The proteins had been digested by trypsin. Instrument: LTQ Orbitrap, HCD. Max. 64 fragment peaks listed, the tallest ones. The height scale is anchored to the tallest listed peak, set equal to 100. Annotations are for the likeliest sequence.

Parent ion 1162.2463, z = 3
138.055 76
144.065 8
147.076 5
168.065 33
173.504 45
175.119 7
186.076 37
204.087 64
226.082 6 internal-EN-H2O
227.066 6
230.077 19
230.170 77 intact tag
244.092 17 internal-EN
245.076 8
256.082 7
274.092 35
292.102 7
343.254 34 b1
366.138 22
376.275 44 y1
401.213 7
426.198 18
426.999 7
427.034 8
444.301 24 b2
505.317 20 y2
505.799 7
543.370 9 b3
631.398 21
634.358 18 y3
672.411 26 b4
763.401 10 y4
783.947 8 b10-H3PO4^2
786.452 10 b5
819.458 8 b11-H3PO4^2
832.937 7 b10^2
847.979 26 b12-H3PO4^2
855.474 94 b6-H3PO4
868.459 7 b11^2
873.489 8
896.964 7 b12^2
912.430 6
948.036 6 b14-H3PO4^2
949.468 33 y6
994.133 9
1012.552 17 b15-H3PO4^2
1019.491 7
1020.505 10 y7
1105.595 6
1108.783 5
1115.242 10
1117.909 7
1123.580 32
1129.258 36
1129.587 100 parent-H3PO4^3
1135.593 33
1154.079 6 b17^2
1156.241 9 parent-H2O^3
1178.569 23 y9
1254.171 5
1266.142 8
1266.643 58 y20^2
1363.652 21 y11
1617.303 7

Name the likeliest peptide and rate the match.
[TMT6plex]-LTVENS[Phospho]PK[TMT6plex]QEAGISEGQGTAGEEEEK[TMT6plex] [0.99]

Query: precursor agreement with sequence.
Calculated m/z 1162.2482 implies an error of -1.6 ppm.

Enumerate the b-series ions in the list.
b1, b2, b3, b4, b5, b10, b11, b12 and b17.